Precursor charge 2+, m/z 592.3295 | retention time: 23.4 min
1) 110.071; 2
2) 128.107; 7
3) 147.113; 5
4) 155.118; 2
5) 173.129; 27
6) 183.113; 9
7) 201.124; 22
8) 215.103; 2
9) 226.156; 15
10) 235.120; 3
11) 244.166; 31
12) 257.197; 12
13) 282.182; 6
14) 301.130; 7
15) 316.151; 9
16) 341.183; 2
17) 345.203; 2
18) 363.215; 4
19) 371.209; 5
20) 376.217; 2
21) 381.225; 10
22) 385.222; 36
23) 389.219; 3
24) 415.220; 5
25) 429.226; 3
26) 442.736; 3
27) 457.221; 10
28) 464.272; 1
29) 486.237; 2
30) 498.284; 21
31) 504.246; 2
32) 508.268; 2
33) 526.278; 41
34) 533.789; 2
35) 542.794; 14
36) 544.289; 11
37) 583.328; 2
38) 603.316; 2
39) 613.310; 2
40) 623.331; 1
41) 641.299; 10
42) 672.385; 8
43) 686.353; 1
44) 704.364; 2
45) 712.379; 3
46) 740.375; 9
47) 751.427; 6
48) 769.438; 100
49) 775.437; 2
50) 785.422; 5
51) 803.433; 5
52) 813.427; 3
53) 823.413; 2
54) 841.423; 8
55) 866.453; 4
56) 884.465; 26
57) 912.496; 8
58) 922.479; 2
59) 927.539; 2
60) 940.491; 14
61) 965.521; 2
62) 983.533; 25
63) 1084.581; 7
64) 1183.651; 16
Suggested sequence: VTVDPKYHPK, probability 0.99
Molecular formula: C55H86N14O15
Theoretical neutral mass: 1182.6397 Da
Mass error: +4.0 ppm
Backbone bonds with an ion: 9 of 9
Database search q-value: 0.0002
Measured neutral mass: 1182.644 Da
Residues whose order the peaks leave open: none
Ion assignments: {"y1": 147.113, "y2": 244.166, "y3": 381.225, "y4": 544.289, "y5": 672.385, "y6": 769.438, "y6^2": 385.222, "y7": 884.465, "y7^2": 442.736, "y8": 983.533, "y9": 1084.581, "y9^2": 542.794, "b2": 201.124, "b4": 415.220, "b7": 803.433, "b8": 940.491, "y2-H2O": 226.156, "y3-H2O": 363.215, "y4-H2O": 526.278, "y7-H2O": 866.453, "y8-H2O": 965.521, "y9-H2O^2": 533.789, "b2-H2O": 183.113, "b3-H2O": 282.182, "b7-H2O": 785.422, "b8-H2O": 922.479, "a2": 173.129, "a7": 775.437, "a8": 912.496, "prec-H2O^2": 583.328, "prec": 1183.651, "VD internal": 215.103, "HP internal": 235.120, "YH internal": 301.130, "TVD internal": 316.151, "DPK internal": 341.183, "PKY internal": 389.219, "KYH internal": 429.226, "DPKY internal": 504.246, "PKYHP internal": 623.331, "immonium H": 110.071}

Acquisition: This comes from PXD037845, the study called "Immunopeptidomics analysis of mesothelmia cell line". The sample analysed here came from Homo sapiens. The peptides were not produced by a protease digestion step. Spectra were acquired on Orbitrap Fusion.